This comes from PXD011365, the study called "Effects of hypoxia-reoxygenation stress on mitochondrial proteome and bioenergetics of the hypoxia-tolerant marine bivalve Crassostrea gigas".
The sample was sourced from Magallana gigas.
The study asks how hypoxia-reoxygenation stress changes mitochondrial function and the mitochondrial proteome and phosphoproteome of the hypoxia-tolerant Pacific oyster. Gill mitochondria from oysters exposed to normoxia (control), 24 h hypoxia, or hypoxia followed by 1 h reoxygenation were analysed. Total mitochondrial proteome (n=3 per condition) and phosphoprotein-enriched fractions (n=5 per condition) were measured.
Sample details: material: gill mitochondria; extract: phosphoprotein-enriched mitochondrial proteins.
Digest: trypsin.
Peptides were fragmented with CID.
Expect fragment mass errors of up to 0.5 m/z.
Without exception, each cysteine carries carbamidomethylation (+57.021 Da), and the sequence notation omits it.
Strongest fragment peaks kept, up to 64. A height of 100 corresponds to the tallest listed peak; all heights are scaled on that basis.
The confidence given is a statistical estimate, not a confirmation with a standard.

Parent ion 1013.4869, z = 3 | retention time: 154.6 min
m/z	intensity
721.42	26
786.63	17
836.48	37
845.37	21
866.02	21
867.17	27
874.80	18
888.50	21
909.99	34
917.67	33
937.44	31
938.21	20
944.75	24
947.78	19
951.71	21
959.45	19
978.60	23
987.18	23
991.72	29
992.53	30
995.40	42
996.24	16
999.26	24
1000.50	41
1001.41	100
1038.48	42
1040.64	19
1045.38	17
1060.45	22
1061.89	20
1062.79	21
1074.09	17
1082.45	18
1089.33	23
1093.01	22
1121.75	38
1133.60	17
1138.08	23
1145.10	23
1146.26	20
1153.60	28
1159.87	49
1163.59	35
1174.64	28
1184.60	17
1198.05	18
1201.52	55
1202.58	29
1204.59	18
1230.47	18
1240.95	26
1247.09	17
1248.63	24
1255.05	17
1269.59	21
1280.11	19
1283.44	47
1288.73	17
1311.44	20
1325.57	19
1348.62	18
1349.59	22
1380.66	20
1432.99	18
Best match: GTLVHLLNDVAATGPETFYTTDYGYYR isolated at M+1
Chance of being right: 75%
Assignments: 721.42 -> y5 or b15-H2O^2, 836.48 -> y6, 845.37 -> b17^2, 867.17 -> y14^2, 909.99 -> b18-H2O^2, 917.67 -> y15^2, 937.44 -> y7, 1000.50 -> b19^2, 1038.48 -> y8, 1133.60 -> b11, 1201.52 -> y9, 1202.58 -> y9 iso1, 1348.62 -> y10